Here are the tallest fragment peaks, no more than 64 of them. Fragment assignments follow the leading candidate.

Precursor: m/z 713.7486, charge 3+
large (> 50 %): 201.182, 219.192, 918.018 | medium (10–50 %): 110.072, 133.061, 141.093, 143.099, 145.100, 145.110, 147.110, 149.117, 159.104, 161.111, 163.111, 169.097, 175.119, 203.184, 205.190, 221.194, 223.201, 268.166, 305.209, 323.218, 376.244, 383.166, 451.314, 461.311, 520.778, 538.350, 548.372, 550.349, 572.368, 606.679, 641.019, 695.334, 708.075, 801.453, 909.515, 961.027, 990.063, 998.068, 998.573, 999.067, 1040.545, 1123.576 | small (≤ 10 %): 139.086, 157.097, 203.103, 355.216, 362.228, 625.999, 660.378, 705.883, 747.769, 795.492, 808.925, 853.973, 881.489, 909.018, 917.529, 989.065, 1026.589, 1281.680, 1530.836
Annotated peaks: 451.314 -> y1, 538.350 -> y2, 550.349 -> y4^2, 461.311 -> b1, 1040.545 -> b6, 520.778 -> b6^2, 801.453 -> b8^2, 708.075 -> parent-17^3
Suggested sequence: (itraq8)-RFPGYDK(itraq8)ESK(itraq8)
Estimated confidence: 0.90
Mods: an iTRAQ 8-plex tag on the N-terminus, an iTRAQ 8-plex tag on K7 and an iTRAQ 8-plex tag on K10; Elemental formula: C76[13C]21H155N24[15N]3O26; Theoretical neutral mass: 2138.2252 Da; Precursor mass error: -0.6 ppm; Intensity explained: 12%; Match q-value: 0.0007; Organism: Penaeus vannamei

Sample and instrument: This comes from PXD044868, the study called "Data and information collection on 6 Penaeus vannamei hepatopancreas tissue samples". The biological source of the sample is Penaeus vannamei. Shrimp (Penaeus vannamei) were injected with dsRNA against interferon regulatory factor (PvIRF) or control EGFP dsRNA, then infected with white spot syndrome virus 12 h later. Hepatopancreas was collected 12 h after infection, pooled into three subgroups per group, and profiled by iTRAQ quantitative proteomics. Experimental condition: material: hepatopancreas; treatment: white spot syndrome virus infection; time: 12 h post infection. Peptides were generated by digestion with trypsin. Measurements were performed with Q Exactive HF as the instrument.